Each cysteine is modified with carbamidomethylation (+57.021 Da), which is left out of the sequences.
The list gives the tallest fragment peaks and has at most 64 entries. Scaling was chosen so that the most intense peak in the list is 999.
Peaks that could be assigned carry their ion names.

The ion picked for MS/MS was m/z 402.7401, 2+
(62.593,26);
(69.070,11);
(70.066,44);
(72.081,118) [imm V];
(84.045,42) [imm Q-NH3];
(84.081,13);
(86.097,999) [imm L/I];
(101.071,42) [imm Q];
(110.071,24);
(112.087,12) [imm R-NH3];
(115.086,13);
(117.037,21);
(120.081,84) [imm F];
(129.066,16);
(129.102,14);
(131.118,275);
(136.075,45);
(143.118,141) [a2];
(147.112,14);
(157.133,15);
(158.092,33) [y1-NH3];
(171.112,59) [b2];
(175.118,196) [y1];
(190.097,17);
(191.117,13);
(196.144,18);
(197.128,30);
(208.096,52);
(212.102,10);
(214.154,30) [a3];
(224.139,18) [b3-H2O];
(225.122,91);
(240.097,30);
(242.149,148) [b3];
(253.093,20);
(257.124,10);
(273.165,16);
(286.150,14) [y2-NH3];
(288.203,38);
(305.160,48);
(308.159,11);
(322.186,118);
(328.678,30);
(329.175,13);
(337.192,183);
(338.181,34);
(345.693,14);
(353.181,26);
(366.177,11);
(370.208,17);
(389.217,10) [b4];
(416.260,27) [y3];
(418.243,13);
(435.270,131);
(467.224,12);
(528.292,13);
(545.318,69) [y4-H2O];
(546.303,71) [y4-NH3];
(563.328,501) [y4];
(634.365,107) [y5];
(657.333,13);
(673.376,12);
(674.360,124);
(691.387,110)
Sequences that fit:
  AVAFLQR	55%

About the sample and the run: Species: Mus musculus. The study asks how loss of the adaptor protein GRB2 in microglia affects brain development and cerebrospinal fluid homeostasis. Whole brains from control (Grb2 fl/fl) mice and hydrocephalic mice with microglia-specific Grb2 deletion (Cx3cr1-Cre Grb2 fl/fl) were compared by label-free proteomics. Sample conditions: material: whole brain; genotype: wild type (Grb2 fl/fl control). Enzyme used for proteolysis: trypsin. Mass spectrometer Q Exactive Plus, fragmentation HCD.